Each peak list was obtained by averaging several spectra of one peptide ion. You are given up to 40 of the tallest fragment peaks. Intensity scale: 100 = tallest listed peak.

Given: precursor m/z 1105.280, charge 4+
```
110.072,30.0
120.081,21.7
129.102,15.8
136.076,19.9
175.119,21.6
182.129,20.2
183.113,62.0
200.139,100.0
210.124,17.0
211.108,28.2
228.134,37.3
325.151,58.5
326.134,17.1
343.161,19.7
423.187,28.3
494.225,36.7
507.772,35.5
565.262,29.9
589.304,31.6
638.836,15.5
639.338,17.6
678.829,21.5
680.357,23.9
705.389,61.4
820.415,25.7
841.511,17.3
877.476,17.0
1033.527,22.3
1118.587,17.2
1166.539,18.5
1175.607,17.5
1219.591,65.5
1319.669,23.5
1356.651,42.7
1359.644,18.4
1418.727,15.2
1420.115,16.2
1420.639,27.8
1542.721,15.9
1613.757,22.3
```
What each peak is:
110.072: H immonium
120.081: F immonium
136.076: Y immonium
175.119: y1
200.139: a2
210.124: b2-H2O
211.108: b2-NH3
228.134: b2
325.151: b3-H2O
326.134: b3-NH3
343.161: b3
423.187: b4-NH3
494.225: b5-NH3
507.772: b10-H2O(2+)
565.262: b6-NH3
589.304: b11-H2O(2+)
638.836: b12-H2O(2+)
639.338: b12-H2O(2+) M+1
678.829: y12(2+)
705.389: y6
820.415: y7
877.476: b9-H2O
1033.527: y9
1166.539: y20(2+)
1219.591: y11
1356.651: y12
1542.721: y13
1613.757: y14
Plausible peptides:
- QVDPAALTVHYVTALGTDSFSQQM[+15.9949]LDAWHGENVDTSLTQR: probable
Modified residues: oxidation on M24
Elemental formula: C191H293N53O66S
Theoretical neutral mass: 4417.0921 Da
Matched intensity: 76%
Bond coverage: 11 of 39
Organism: Escherichia coli

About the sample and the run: Species sampled: Escherichia coli. Spectra were acquired by HCD fragmentation.